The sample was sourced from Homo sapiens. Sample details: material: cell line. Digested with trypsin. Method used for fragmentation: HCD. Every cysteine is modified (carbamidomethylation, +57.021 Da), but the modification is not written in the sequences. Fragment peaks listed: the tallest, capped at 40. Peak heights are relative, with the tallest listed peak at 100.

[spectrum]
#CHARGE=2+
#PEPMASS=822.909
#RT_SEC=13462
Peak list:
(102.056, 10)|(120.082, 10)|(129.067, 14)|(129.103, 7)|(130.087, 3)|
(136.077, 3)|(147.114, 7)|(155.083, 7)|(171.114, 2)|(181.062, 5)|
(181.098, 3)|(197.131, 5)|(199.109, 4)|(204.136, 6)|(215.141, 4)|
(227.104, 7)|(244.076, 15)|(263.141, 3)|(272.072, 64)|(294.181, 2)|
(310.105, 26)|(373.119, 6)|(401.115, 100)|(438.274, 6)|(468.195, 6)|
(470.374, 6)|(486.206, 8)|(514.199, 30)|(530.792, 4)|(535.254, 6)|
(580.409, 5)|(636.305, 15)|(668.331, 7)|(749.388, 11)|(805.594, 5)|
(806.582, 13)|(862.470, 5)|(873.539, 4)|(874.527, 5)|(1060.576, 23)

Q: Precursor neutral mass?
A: Evaluating 2 × (m/z − 1.00728) gives 1643.803 Da.

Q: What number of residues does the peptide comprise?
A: Residues: 15.

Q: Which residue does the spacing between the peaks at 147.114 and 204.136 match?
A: The separation is 57.022, consistent with glycine (G) at residue mass 57.021.

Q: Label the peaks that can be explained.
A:
- y1 +K, 147.114
- y2 +G, 204.136
- y5 +AME, 535.254
- y6 +T, 636.305
- y7 +L, 749.388
- y8 +L, 862.470
- y10 +PT, 1060.576
- y10 2+, 530.792
- b2 +[Gln->pyro-Glu]-QC, 272.072
- b3 +E, 401.115
- b4 +L, 514.199
- y1-H2O, 129.103
- y1-NH3, 130.087
- a2, 244.076
- a3, 373.119
- a4, 486.206
- int. PT-CO, 171.114
- int. PT-H2O, 181.098
- int. TL-H2O, 197.131
- int. PT, 199.109
- int. TL, 215.141
- imm(E), 102.056

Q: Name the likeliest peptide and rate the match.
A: [Gln->pyro-Glu]-QCELAPTLLTAMEGK (near certain)

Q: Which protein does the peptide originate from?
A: Proteasome adapter and scaffold protein ECM29 (ECPAS, Q5VYK3), residues 115 to 129.

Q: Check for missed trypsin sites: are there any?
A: There are none.